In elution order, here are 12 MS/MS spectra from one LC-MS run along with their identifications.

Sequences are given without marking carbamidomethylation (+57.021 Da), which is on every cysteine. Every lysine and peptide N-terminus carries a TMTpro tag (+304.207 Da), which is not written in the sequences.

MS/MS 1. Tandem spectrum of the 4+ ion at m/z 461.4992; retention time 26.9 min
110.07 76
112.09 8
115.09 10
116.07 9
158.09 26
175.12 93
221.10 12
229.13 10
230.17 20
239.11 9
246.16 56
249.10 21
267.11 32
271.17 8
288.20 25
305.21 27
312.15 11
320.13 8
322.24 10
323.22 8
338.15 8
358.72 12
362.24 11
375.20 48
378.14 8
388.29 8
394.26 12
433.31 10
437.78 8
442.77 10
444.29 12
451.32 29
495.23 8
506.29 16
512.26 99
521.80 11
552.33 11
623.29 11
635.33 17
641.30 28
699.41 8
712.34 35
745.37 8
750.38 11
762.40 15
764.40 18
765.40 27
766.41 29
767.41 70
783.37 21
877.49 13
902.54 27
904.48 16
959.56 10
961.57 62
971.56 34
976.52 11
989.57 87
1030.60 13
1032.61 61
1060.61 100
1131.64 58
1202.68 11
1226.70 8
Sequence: RPASVSSAAAEHEAR
Assignment confidence: near certain, 99%
Next best: none close
Elemental formula: C70[13C]7H128N24[15N]2O26; Share of listed intensity explained: 70%
Peak labels: y1+ (175.12); y2+ (246.16); y3+ (375.20); y4+ (512.26); y5+ (641.30); y6+ (712.34); y7+ (783.37); b4++ (358.72); b6+ (902.54); b7+ (989.57); b8+ (1060.61); b9+ (1131.64); b10+ (1202.68); y1-NH3+ (158.09); y2-NH3+ (229.13); y4-NH3+ (495.23); y5-H2O+ (623.29); y5-H2O++ (312.15); b2-NH3++ (271.17); b4-NH3+ (699.41); b6-H2O++ (442.77); b7-H2O+ (971.56); b8-H2O++ (521.80); a7+ (961.57); a8+ (1032.61); EH-CO internal (239.11); EH-H2O internal (249.10); EH internal (267.11); AEH-H2O internal (320.13); AEH internal (338.15); H immonium (110.07); R-NH3 immonium (112.09); intact tag (305.21)

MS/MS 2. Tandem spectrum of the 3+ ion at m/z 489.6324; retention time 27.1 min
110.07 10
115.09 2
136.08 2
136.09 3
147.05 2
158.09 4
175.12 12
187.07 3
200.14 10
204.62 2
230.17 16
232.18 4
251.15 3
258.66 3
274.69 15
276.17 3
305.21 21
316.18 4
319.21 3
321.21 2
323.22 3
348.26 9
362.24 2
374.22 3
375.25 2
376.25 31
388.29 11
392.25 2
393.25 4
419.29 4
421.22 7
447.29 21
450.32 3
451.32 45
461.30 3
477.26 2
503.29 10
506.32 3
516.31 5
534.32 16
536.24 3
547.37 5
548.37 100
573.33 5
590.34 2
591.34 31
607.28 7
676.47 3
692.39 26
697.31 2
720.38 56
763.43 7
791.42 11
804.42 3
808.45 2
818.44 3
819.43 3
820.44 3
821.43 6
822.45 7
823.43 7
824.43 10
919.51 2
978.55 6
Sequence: AGSATGAVPK
Assignment confidence: near certain, 98%
Next best: none close
Elemental formula: C52[13C]14H113N13[15N]4O19; Share of listed intensity explained: 46%
Peak labels: y1+ (451.32); y2+ (548.37); y2++ (274.69); b1+ (376.25); b4+ (591.34); b5+ (692.39); b7+ (820.44); b8+ (919.51); b4-H2O+ (573.33); a1+ (348.26); intact tag (305.21)

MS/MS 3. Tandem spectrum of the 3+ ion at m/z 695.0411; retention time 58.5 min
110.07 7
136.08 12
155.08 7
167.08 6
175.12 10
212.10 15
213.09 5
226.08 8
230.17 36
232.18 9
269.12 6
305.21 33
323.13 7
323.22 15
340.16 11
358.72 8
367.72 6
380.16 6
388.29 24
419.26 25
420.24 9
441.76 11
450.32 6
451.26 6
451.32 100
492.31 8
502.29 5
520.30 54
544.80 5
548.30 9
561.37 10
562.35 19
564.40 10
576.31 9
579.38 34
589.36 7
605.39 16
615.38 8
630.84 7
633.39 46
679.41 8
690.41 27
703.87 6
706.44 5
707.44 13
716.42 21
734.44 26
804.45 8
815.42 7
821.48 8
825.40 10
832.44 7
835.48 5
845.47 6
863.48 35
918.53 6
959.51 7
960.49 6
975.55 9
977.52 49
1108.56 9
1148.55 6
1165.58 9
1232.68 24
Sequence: NTLTENMGPNQQK
Assignment confidence: near certain, 99%
Next best: none close
Elemental formula: C75[13C]14H149N21[15N]4O29S; Share of listed intensity explained: 69%
Peak labels: y1+ (451.32); y2+ (579.38); y3+ (707.44); y4+ (821.48); y5+ (918.53); y6+ (975.55); b1+ (419.26); b2+ (520.30); b3+ (633.39); b4+ (734.44); b5+ (863.48); b6+ (977.52); b7+ (1108.56); b8+ (1165.58); y2-H2O+ (561.37); y2-NH3+ (562.35); y3-NH3+ (690.41); y4-NH3+ (804.45); y5-NH3++ (451.26); b2-H2O+ (502.29); b3-H2O+ (615.38); b4-H2O+ (716.42); b5-H2O+ (845.47); b6-H2O+ (959.51); b6-NH3+ (960.49); b8-NH3+ (1148.55); a2+ (492.31); a3+ (605.39); a4+ (706.44); a5+ (835.48); GP internal (155.08); PN internal (212.10); GPN internal (269.12); PNQ internal (340.16); intact tag (305.21)

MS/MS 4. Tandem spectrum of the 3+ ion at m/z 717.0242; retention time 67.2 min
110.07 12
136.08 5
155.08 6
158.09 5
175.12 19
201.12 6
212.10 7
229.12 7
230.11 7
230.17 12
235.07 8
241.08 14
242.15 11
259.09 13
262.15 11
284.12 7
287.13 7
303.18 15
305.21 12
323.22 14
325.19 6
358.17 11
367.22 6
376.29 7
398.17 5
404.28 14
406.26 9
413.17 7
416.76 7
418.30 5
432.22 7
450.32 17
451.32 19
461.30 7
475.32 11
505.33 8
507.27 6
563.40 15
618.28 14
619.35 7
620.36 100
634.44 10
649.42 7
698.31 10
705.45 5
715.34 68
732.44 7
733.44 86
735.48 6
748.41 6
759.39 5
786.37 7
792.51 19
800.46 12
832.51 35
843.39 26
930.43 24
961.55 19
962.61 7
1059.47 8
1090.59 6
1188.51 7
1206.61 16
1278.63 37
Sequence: TVDIVEEESGAPGEEQR
Assignment confidence: near certain, 99%
Next best: none close
Elemental formula: C83[13C]7H146N22[15N]2O36; Share of listed intensity explained: 61%
Peak labels: y1+ (175.12); y2+ (303.18); y3+ (432.22); y5+ (618.28); y6+ (715.34); y6++ (358.17); y7+ (786.37); y8+ (843.39); y9+ (930.43); y10+ (1059.47); y11+ (1188.51); b1+ (406.26); b2+ (505.33); b3+ (620.36); b4+ (733.44); b5+ (832.51); b6+ (961.55); b7+ (1090.59); y1-NH3+ (158.09); y6-NH3+ (698.31); a4+ (705.45); PG internal (155.08); DI-CO internal (201.12); DI internal (229.12); EE-H2O internal (241.08); EE internal (259.09); PGE internal (284.12); PGEE internal (413.17); intact tag (305.21)

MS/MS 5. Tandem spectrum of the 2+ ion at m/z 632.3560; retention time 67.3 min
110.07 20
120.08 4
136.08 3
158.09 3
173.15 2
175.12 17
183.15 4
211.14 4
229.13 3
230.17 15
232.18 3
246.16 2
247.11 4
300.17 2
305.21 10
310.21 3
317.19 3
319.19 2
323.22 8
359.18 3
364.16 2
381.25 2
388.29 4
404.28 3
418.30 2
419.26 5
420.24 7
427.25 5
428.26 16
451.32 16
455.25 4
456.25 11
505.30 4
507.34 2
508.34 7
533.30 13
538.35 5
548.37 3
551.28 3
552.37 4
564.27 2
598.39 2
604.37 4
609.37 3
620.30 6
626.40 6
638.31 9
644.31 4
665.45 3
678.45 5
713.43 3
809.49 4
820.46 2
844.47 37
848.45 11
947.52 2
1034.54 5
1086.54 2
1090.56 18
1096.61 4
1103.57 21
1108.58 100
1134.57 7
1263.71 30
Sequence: DMSPLVAAR
Assignment confidence: near certain, 99%
Next best: none close
Elemental formula: C48[13C]7H95N13[15N]2O16S; Share of listed intensity explained: 31%
Peak labels: y1+ (175.12); y2+ (246.16); y3+ (317.19); y6+ (626.40); y7+ (713.43); y8+ (844.47); b1+ (420.24); b2+ (551.28); b3+ (638.31); b5+ (848.45); b6+ (947.52); y1-NH3+ (158.09); y2-NH3+ (229.13); y3-NH3+ (300.17); y6-NH3+ (609.37); b3-H2O+ (620.30); a5+ (820.46); prec+ (1263.71); PLV internal (310.21); PLVA internal (381.25); intact tag (305.21)

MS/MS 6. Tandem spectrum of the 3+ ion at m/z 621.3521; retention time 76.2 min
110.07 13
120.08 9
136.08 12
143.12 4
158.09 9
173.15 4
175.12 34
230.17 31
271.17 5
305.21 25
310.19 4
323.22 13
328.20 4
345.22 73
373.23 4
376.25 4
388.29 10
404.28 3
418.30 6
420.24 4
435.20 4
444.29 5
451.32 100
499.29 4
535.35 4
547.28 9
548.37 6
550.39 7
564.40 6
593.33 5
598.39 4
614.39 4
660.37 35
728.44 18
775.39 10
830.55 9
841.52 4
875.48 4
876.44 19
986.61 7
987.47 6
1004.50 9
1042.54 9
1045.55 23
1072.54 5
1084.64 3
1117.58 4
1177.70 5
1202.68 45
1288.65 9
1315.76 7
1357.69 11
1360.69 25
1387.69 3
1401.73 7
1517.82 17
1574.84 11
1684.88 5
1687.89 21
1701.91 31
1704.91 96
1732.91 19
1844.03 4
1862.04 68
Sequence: RIGNLQTDLSDGLR
Assignment confidence: near certain, 99%
Next best: none close
Elemental formula: C72[13C]7H137N23[15N]2O26; Share of listed intensity explained: 46%
Peak labels: y1+ (175.12); y3+ (345.22); y5+ (547.28); y6+ (660.37); y7+ (775.39); y8+ (876.44); y9+ (1004.50); y10+ (1117.58); y12+ (1288.65); y13+ (1401.73); b4++ (373.23); b6+ (986.61); b8+ (1202.68); b9+ (1315.76); b11+ (1517.82); b12+ (1574.84); y1-NH3+ (158.09); y2-NH3+ (271.17); y3-NH3+ (328.20); y9-NH3+ (987.47); b3-NH3+ (614.39); b4-NH3+ (728.44); b5-NH3+ (841.52); b8-NH3++ (593.33); prec+ (1862.04); intact tag (305.21)

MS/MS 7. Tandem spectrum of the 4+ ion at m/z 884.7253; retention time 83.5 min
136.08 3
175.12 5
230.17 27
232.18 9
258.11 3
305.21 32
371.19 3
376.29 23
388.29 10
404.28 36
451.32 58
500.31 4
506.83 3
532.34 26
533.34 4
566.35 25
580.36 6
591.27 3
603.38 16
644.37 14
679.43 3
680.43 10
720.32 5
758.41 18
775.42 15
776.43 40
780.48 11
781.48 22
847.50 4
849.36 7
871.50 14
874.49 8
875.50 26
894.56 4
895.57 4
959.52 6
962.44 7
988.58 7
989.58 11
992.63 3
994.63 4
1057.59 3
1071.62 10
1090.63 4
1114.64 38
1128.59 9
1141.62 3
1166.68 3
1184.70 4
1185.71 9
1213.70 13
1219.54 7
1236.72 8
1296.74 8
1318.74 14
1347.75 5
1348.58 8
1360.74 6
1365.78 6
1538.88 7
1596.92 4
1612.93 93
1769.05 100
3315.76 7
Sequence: FKDDVM(ox)PGTYCEIDLDKEK
Assignment confidence: very likely, 90%
Next best: none close
Elemental formula: C132[13C]28H255N27[15N]8O48S2; Share of listed intensity explained: 20%
Peak labels: y1+ (451.32); y2+ (580.36); y3++ (506.83); b3++ (500.31); b4+ (1114.64); b5+ (1213.70); b6+ (1360.74); b6-CH4SO+ (1296.74); a5+ (1185.71); Y immonium (136.08); intact tag (305.21)

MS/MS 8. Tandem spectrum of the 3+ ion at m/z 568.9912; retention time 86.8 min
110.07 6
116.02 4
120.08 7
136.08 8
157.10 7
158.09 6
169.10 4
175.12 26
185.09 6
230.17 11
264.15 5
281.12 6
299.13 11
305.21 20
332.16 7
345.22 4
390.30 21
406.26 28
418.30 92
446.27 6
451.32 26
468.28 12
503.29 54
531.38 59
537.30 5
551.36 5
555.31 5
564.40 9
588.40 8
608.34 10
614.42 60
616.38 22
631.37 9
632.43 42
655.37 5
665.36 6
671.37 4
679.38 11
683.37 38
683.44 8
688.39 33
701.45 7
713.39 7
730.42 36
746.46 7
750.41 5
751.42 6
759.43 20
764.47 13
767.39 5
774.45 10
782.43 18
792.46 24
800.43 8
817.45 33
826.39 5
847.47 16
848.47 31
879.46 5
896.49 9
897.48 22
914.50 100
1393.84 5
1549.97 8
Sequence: TPQGAVPAYLLDR
Assignment confidence: very likely, 90%
Next best: none close
Elemental formula: C71[13C]7H126N18[15N]2O22; Share of listed intensity explained: 17%
Peak labels: y1+ (175.12); y5+ (679.38); y6+ (750.41); y7+ (847.47); b1+ (406.26); b3+ (631.37); b4+ (688.39); b5+ (759.43); y1-NH3+ (158.09); b4-NH3+ (671.37); Y immonium (136.08); intact tag (305.21)

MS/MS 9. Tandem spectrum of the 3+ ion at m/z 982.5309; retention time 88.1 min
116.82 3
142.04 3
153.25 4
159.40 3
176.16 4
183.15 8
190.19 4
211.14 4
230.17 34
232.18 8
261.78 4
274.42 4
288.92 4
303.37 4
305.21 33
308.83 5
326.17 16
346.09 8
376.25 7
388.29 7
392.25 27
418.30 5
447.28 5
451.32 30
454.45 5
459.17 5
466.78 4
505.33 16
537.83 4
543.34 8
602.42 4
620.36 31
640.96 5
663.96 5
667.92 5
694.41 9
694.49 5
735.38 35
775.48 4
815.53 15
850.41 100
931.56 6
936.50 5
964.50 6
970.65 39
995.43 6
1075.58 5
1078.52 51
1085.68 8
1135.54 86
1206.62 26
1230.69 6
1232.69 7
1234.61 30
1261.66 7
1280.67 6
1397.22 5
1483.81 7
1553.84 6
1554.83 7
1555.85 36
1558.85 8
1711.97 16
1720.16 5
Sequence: SLDDDLDGVPLDATEDSKK
Assignment confidence: near certain, 99%
Next best: none close
Elemental formula: C108[13C]21H212N24[15N]6O46; Share of listed intensity explained: 65%
Peak labels: y1+ (451.32); y3+ (970.65); y4+ (1085.68); y4++ (543.34); y10+ (1711.97); b1+ (392.25); b2+ (505.33); b3+ (620.36); b4+ (735.38); b5+ (850.41); b7+ (1078.52); b8+ (1135.54); b9+ (1234.61); a9+ (1206.62); PL-CO internal (183.15); PL internal (211.14); PLD internal (326.17); DDD internal (346.09); LDDD internal (459.17); intact tag (305.21)

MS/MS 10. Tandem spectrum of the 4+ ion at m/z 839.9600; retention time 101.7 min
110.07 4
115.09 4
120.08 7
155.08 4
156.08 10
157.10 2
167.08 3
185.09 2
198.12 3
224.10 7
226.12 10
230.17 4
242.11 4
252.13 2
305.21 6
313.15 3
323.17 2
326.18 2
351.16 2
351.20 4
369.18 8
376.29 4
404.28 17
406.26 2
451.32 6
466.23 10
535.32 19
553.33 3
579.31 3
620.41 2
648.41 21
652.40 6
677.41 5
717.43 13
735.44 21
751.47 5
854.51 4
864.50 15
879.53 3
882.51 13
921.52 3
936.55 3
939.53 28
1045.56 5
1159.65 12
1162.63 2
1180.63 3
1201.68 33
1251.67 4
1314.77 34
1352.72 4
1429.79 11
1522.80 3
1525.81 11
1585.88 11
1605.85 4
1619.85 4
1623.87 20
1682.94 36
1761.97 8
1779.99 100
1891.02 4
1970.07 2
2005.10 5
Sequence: VMLSFGPSGATPQPPGVDLPSPSRPEK
Assignment confidence: near certain, 99%
Next best: none close
Elemental formula: C138[13C]14H244N34[15N]4O44S; Share of listed intensity explained: 82%
Peak labels: y1+ (451.32); y3+ (677.41); y8+ (1201.68); y9+ (1314.77); y10+ (1429.79); y12+ (1585.88); y13+ (1682.94); y14+ (1779.99); y16+ (2005.10); b1+ (404.28); b2+ (535.32); b3+ (648.41); b4+ (735.44); b5+ (882.51); b6+ (939.53); b9+ (1180.63); b10+ (1251.67); b11+ (1352.72); y14-H2O+ (1761.97); y15-NH3+ (1891.02); b4-H2O+ (717.43); b5-H2O+ (864.50); b6-H2O+ (921.52); b9-H2O+ (1162.63); a1+ (376.29); a3+ (620.41); a5+ (854.51); GP internal (155.08); GV internal (157.10); PS-H2O internal (167.08); PS internal (185.09); PQ-CO internal (198.12); GPS-H2O internal (224.10); PQ internal (226.12); GPS internal (242.11); PPG internal (252.13); PSGA internal (313.15); PQP internal (323.17); PPGV internal (351.20); PGVD internal (369.18); PPGVD internal (466.23); PPGVDL internal (579.31); F immonium (120.08); intact tag (305.21)

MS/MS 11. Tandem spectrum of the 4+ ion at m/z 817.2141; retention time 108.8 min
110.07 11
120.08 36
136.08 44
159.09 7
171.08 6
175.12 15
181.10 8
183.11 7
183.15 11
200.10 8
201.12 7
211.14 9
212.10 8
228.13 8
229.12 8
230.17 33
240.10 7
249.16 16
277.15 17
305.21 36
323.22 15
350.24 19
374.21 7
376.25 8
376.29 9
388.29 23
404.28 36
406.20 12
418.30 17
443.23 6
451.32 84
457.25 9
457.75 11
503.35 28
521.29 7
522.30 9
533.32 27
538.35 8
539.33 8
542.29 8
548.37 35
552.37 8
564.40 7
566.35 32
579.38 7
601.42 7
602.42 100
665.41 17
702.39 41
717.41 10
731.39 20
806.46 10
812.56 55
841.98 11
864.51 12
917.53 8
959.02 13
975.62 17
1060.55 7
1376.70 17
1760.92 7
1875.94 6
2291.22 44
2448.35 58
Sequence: VVVPIYCTSFLAVEEDKQQK
Assignment confidence: very likely, 90%
Next best: none close
Elemental formula: C130[13C]21H244N28[15N]6O42S; Share of listed intensity explained: 49%
Peak labels: y1+ (451.32); y2+ (579.38); y8++ (806.46); y9++ (841.98); y14+ (2291.22); b1+ (404.28); b2+ (503.35); b3+ (602.42); b5+ (812.56); b6+ (975.62); a1+ (376.29); PI-CO internal (183.15); VE-CO internal (201.12); PI internal (211.14); VE internal (229.12); IY-CO internal (249.16); IY internal (277.15); PIY internal (374.21); F immonium (120.08); Y immonium (136.08); intact tag (305.21)

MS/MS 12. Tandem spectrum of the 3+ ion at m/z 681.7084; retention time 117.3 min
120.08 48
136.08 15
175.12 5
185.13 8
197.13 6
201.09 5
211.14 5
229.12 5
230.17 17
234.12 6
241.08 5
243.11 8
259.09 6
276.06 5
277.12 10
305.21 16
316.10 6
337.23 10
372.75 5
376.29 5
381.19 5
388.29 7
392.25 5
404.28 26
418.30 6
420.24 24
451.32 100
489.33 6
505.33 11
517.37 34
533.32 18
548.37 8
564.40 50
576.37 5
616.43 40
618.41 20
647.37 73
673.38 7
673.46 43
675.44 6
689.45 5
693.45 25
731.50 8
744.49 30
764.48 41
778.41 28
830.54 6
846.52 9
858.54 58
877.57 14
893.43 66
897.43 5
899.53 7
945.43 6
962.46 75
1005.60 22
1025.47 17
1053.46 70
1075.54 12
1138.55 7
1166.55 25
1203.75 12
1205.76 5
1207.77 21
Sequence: DLNMDCIIAEIK
Assignment confidence: near certain, 99%
Next best: none close
Elemental formula: C76[13C]14H153N17[15N]4O27S2; Share of listed intensity explained: 49%
Peak labels: y1+ (451.32); y2+ (564.40); y3+ (693.45); y4+ (764.48); y5+ (877.57); b1+ (420.24); b2+ (533.32); b3+ (647.37); b4+ (778.41); b5+ (893.43); b6+ (1053.46); b7+ (1166.55); y3-H2O+ (675.44); a1+ (392.25); a2+ (505.33); a6+ (1025.47); a7+ (1138.55); IA internal (185.13); AE internal (201.09); DC internal (276.06); intact tag (305.21)

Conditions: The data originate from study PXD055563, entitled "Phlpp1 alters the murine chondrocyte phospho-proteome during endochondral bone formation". Source species: Mus musculus. Experimental condition: material: chondrocytes; extract: total protein (unenriched); fraction: 04. Cleavage enzyme: trypsin. Mass spectrometer: Orbitrap Fusion Lumos.